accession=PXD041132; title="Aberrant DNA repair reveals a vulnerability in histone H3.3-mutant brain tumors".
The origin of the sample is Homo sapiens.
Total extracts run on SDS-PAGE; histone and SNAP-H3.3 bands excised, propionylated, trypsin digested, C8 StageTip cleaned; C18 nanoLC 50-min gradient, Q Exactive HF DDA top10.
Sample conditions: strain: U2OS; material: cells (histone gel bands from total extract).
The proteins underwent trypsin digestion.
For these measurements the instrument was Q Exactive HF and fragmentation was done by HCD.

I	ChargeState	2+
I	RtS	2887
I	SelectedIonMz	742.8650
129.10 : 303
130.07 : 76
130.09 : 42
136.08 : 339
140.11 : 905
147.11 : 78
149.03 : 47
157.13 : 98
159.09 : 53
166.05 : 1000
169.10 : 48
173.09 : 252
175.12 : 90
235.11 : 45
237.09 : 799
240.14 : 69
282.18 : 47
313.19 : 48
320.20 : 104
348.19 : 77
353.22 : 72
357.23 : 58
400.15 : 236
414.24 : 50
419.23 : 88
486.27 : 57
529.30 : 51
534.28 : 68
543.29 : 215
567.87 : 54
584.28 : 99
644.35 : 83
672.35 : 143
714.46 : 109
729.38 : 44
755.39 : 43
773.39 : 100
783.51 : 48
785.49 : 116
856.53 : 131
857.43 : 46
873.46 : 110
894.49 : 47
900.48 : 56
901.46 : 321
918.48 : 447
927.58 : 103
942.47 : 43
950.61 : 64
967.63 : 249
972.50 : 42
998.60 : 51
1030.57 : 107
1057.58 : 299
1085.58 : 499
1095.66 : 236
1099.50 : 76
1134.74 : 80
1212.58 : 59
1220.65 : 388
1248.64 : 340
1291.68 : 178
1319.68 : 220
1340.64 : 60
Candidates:
1. ISREWTQK[Propionyl]YAM[Oxidation] (probable)
Molecular formula: C66H101N17O20S
Mass error: +1.7 ppm
Bonds covered: 8 of 10
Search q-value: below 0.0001
Protein: Ubiquitin-conjugating enzyme E2 D3 (UBE2D3, P61077)
Residues: 137-147
Precursor neutral mass: 1483.715 Da
Marked peaks: 166.05: y1, 237.09: y2, 400.15: y3, 584.28: y4, 357.23: b3, 486.27: b4, 672.35: b5, 773.39: b6, 901.46: b7, 1085.58: b8, 543.29: b8^2, 1248.64: b9, 1319.68: b10, 173.09: y2-CH4SO, 755.39: b6-H2O, 534.28: b8-H2O^2, 644.35: a5, 873.46: a7, 1057.58: a8, 1220.65: a9, 1291.68: a10, 235.11: int. YA, 313.19: int. QK[Propionyl], 320.20: int. K[Propionyl]Y-CO, 348.19: int. K[Propionyl]Y, 414.24: int. TQK[Propionyl], 419.23: int. K[Propionyl]YA, 136.08: immonium Y, 159.09: immonium W